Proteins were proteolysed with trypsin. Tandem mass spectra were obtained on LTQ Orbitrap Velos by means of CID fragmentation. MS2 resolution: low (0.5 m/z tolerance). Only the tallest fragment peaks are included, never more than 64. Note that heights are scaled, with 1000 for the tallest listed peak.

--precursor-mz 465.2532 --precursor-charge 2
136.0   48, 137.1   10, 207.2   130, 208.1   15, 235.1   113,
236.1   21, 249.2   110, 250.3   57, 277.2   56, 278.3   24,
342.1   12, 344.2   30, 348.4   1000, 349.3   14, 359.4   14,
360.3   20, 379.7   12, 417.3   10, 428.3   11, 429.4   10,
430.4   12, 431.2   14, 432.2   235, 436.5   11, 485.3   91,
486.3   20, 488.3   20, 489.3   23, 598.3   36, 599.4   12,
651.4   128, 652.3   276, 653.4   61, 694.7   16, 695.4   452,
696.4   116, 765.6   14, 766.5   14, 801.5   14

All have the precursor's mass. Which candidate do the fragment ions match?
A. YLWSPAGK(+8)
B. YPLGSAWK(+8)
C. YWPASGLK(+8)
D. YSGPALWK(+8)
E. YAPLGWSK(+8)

Candidate E: YAPLGWSK(+8). In terms of matched b and y ions, the counts are 3 for A, 4 for B, 1 for C, 1 for D and 7 for E.

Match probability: 99%
Ions assigned: y4 485.3; y5 598.3; y6 695.4; y6++ 348.4; b2 235.1; a2 207.2; y4 13C 486.3; y5 13C 599.4; y6 13C 696.4